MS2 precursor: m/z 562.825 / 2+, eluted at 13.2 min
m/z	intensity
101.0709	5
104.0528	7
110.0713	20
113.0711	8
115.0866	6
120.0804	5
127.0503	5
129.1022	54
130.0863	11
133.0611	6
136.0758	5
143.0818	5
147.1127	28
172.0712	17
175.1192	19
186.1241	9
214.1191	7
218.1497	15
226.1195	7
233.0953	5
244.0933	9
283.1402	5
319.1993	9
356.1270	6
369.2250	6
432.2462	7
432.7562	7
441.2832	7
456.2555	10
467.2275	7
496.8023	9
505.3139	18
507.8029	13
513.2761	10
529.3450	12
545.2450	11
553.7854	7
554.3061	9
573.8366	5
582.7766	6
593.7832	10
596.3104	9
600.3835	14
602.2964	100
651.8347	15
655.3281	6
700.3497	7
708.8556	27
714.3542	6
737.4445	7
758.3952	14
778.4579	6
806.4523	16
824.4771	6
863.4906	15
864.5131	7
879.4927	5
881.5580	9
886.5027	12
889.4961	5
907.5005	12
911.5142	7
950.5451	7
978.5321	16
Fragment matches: 147.11 -> y1, 218.15 -> y2, 319.20 -> y3, 881.56 -> y8, 441.28 -> y8++, 505.31 -> y9++, 244.09 -> b2, 596.31 -> b5, 806.45 -> b7, 907.50 -> b8, 978.53 -> b9, 129.10 -> y1-H2O, 130.09 -> y1-NH3, 496.80 -> y9-NH3++, 889.50 -> b8-H2O, 778.46 -> a7, 950.55 -> a9, 554.31 -> p-NH3++, 101.07 -> imm. Q
Best match: DQPRVPITAK (confidence 0.99)
Modifications: none | Intensity explained: 34% | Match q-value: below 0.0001 | Species: Akkermansia muciniphila | Precursor neutral mass: 1123.635 Da | Order not fixed by the main ion series: P3-V5, P6-I7

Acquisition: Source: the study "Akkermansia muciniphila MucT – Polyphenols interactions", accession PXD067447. This sample is of Akkermansia muciniphila ATCC BAA-835 origin. Conditions of this sample: strain: MucT (ATCC BAA-835); material: cells; medium: basal medium; treatment: vehicle control; time: 12 h. The digesting enzyme was trypsin. Acquisition details: instrument Orbitrap Exploris 480, fragmentation HCD.